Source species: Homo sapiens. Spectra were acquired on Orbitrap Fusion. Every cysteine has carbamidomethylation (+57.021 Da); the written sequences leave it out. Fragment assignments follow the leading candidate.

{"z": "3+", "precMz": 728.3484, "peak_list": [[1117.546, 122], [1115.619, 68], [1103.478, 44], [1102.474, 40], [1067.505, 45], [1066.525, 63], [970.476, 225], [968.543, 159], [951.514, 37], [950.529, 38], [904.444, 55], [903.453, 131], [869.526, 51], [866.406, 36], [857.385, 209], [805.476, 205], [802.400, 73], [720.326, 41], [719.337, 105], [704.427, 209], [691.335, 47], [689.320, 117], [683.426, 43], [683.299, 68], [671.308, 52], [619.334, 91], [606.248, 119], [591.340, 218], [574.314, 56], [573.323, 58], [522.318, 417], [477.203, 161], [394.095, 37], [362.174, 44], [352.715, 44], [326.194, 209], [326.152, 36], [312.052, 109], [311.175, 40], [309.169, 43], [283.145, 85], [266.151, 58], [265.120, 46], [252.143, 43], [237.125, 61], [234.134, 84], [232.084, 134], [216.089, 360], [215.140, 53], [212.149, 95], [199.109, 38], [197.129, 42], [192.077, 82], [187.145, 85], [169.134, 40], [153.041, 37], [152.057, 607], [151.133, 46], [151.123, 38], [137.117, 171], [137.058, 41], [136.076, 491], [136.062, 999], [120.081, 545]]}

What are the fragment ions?
ion	m/z
y2	212.149
y3	326.194
y5	522.318
y6	689.320
y7	802.400
y8	903.453
y9	1066.525
b2	252.143
b7	857.385
b8	970.476
b9	1117.546
b11 2+	691.335
y1-H2O	137.117
y3-NH3	309.169
y6-H3PO4	591.340
y6-H2O	671.308
y7-H3PO4	704.427
y7-H3PO4 2+	352.715
y8-H3PO4	805.476
y9-H3PO4	968.543
y10-H3PO4	1115.619
b2-H2O	234.134
internal PV-CO	169.134
internal TL-CO	187.145
internal PV	197.129
internal PT	199.109
internal TL	215.140
internal TY-CO	237.125
internal TY	265.120
internal PVN	311.175
internal PTY	362.174
internal PTYD	477.203
internal PTYDE	606.248
internal PTYDEI	719.337
F immonium	120.081
Y immonium	136.076
y8 M+1	904.444

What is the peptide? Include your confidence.
DK(+8.01)PTYDEIFYTLS(+79.97)PVNGK(+8.01)
Confidence in the match: 0.99
Alternatives: nothing close

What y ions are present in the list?
y2, y3, y5, y6, y7, y8 and y9.

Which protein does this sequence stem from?
EH domain-containing protein 1 (EHD1, Q9H4M9), residues 444 to 461.

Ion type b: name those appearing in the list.
b2, b7, b8, b9 and b11.